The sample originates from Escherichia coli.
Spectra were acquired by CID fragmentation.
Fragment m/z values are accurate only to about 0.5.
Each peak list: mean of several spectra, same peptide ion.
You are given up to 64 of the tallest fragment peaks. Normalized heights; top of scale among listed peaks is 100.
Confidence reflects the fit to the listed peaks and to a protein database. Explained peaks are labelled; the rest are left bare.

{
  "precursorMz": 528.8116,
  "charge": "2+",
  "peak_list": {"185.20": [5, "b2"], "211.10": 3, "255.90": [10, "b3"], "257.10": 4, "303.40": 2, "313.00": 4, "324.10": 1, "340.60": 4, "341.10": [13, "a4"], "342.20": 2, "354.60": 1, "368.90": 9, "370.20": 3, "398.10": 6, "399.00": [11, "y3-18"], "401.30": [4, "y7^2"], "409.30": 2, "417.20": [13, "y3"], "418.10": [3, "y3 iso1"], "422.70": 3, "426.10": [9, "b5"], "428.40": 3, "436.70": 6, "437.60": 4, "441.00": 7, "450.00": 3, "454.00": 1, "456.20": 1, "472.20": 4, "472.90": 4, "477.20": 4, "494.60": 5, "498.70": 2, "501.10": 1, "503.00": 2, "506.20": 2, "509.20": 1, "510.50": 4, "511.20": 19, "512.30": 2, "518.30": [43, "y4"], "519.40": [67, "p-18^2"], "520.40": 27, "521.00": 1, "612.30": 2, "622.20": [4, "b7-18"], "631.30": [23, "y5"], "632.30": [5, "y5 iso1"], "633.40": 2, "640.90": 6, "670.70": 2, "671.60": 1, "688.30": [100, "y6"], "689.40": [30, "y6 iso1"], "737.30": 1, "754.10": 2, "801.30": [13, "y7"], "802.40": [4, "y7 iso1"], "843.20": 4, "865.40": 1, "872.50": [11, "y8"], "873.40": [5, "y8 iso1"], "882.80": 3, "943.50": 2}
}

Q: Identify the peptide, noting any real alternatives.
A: IAAIGITNQR - confident, 99%

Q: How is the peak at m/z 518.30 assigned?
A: Ion y4 is the peak at m/z 518.30: the last 4 residues (TNQR), charge 1+.